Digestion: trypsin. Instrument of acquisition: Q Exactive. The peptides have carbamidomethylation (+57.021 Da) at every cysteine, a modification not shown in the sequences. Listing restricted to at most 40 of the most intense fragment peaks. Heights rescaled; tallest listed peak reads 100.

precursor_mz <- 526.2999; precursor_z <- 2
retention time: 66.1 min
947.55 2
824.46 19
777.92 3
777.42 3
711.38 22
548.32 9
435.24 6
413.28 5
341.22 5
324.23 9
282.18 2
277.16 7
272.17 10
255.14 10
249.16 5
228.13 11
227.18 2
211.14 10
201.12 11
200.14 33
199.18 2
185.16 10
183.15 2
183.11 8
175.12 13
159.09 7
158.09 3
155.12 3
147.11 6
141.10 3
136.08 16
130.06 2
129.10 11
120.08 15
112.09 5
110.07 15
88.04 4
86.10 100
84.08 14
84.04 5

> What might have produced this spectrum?
1. NLLYLYPR	firm

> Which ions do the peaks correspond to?
86.10,immonium L/I
200.14,a2
711.38,y5
824.46,y6
136.08,immonium Y
175.12,y1
228.13,b2
255.14,y2-17
272.17,y2
548.32,y4
277.16,int. LY
435.24,y3
249.16,int. LY-28
341.22,b3
112.09,immonium R-17
158.09,y1-17
227.18,int. LL
199.18,int. LL-28